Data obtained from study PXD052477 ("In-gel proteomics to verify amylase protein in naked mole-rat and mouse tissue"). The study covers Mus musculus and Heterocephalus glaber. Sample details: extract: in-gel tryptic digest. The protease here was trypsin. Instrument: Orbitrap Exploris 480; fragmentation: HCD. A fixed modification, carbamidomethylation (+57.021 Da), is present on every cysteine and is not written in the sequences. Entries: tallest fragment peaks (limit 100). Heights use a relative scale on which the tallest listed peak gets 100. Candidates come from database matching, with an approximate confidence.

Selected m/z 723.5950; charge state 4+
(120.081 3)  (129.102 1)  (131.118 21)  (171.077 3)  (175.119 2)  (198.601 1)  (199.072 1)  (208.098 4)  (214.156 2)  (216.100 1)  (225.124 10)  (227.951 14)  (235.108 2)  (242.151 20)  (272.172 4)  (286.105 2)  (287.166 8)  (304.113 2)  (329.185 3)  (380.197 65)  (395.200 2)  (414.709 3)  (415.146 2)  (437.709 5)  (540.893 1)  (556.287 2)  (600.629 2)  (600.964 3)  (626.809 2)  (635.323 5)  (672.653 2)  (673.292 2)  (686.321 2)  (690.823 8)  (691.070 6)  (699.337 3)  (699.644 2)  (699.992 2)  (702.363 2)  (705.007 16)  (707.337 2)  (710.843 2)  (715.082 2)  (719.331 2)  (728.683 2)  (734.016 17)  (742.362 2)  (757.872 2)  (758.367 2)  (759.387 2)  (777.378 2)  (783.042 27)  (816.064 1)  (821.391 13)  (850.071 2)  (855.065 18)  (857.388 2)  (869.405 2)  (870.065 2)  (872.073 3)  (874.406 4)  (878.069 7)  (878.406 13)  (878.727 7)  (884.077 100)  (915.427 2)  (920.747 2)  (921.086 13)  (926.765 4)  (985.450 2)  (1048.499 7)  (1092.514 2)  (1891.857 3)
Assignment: LQSTDFSPSERETGSPGLQN[Deamidated]GEGQRGR (confident)
Elemental formula: C117H187N39O47 | Precursor mass error: +2.3 ppm | Intensity explained: 71% | Backbone bonds with an ion: 17 of 26 | Residues the ladder does not order: S9-E10, R11-E12, G14-S15, P16-Q19, G23-G26
Matched peaks: y25 3+ = 884.077 | y7 2+ = 380.197 | y22 3+ = 783.042 | b2 = 242.151 | y24 3+ = 855.065 | y21 3+ = 734.016 | y20 3+ = 705.007 | y23 3+ = 821.391 | b2-NH3 = 225.124 | y5 2+ = 287.166 | y20-NH3 2+ = 1048.499 | y12 2+ = 635.323 | y8 2+ = 437.709 | y26 3+ = 926.765 | y8 = 874.406 | b3 = 329.185 | y17 3+ M+1 = 600.964 | imm. F = 120.081 | internal STD-H2O = 286.105 | y17 3+ = 600.629 | y7-NH3 = 742.362 | y8-NH3 = 857.388 | y15 2+ M+1 = 758.367 | internal STD = 304.113 | y9-NH3 = 985.450 | y5-NH3 = 556.287 | y7 = 759.387 | internal FS = 235.108 | y15 2+ = 757.872 | y19 3+ = 672.653 | y1 = 175.119 | y14 2+ = 707.337 | precursor-NH3 4+ = 719.331 | y12-NH3 2+ = 626.809 | a2 = 214.156 | y6 = 702.363 | internal QS = 216.100